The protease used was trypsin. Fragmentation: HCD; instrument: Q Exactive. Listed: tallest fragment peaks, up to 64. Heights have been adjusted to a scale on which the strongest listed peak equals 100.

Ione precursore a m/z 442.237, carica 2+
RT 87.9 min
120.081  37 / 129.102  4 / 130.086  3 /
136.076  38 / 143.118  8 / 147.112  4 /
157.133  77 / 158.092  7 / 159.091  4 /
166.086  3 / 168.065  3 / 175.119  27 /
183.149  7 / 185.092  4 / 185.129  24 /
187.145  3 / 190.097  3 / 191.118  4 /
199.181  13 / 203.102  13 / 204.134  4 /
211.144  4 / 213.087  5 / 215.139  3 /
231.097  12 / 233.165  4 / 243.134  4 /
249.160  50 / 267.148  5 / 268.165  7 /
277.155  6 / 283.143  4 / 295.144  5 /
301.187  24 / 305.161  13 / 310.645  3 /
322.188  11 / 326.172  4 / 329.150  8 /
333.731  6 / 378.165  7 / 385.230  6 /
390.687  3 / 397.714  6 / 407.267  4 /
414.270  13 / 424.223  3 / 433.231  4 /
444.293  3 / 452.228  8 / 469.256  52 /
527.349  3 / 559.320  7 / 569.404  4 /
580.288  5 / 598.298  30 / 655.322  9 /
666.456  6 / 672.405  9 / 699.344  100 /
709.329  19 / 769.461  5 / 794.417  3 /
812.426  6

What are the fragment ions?
y1 +R: 175.119
y2 +F: 322.188
y3 +F: 469.256
y4 +E: 598.298
y5 +T: 699.344
y6 +L: 812.426
b2 +AL: 185.129
y1-NH3: 158.092
y2-NH3: 305.161
y3-NH3: 452.228
y4-H2O: 580.288
y6-H2O: 794.417
y6-H2O²⁺: 397.714
b3-H2O: 268.165
a2: 157.133
precursor-H2O²⁺: 433.231
internal LT-CO: 187.145
internal TE-CO: 203.102
internal TE-H2O: 213.087
internal LT: 215.139
internal TE: 231.097
internal FF-CO: 267.148
internal FF: 295.144
internal TEF: 378.165
F immonium: 120.081

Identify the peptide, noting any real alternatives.
#1 ALTEFFR - 99%

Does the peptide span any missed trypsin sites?
Missed sites: 0.

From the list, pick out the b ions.
b2.

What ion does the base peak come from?
The m/z 699.344 peak is y5, meaning the last 5 residues (TEFFR), charge 1+.

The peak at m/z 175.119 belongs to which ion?
m/z 175.119 = y1; the last residue (R), charge 1+.